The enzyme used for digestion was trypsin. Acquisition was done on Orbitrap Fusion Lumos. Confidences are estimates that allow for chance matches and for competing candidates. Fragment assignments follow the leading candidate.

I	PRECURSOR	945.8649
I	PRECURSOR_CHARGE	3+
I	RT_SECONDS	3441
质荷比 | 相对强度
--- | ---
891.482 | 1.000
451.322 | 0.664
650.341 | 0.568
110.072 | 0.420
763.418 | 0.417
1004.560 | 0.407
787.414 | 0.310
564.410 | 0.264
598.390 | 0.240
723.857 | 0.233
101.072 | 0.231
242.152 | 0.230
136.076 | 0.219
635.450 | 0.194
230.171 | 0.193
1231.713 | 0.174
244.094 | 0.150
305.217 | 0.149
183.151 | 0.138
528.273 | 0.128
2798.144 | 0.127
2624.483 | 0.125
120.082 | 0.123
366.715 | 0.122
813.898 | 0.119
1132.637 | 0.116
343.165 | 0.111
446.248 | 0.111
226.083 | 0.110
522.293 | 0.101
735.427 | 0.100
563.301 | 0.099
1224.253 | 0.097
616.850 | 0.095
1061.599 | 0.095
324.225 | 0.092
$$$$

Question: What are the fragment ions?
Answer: Q immonium (101.072), internal LQ (242.152), internal QD (244.094), intact tag (305.217), internal VQD (343.165), y1 (451.322), b2 (563.301), y2 (564.410), y3 (635.450), b3 (650.341), a4 (735.427), b4 (763.418), b5 (891.482), b6 (1004.560), b7 (1132.637), b8 (1231.713)

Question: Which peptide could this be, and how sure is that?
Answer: [TMTpro]-EESLQIQVQDILEQNEALK[TMTpro]
Probability: 99%
Competing matches: -